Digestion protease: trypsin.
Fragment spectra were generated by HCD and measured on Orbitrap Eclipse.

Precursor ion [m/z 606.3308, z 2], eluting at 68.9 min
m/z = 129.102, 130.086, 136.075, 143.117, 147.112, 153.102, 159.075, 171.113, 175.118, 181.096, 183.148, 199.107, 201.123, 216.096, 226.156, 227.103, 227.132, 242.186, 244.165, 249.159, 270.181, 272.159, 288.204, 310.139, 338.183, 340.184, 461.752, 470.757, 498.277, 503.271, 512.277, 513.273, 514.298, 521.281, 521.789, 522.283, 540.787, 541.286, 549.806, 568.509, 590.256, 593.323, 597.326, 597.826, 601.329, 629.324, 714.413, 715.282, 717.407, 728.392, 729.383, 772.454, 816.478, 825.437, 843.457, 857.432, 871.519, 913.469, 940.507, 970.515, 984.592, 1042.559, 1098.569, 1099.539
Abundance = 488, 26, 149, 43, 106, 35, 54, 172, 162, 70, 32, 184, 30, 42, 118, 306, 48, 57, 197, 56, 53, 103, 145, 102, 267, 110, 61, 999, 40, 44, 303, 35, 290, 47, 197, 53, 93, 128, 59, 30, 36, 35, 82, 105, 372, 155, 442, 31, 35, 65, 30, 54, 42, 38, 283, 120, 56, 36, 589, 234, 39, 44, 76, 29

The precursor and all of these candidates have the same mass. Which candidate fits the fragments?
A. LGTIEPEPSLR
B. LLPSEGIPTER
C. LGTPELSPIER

C = LGTPELSPIER.

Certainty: high, 99%
Fragment annotation:
mz,ion
143.117,a2
153.102,b2-H2O
159.075,internal GT
171.113,b2
175.118,y1
181.096,internal TP-H2O
199.107,internal TP
201.123,internal LS
227.103,internal PE
244.165,a3
272.159,b3
340.184,internal PEL
461.752,y8-H2O++
470.757,y8++
512.277,y9-H2O++
514.298,y4
521.281,y9++
540.787,y10-H2O++
593.323,b6-H2O
597.326,prec-H2O++
597.826,prec-NH3++
601.329,y5
714.413,y6
825.437,y7-H2O
843.457,y7
940.507,y8
1098.569,y10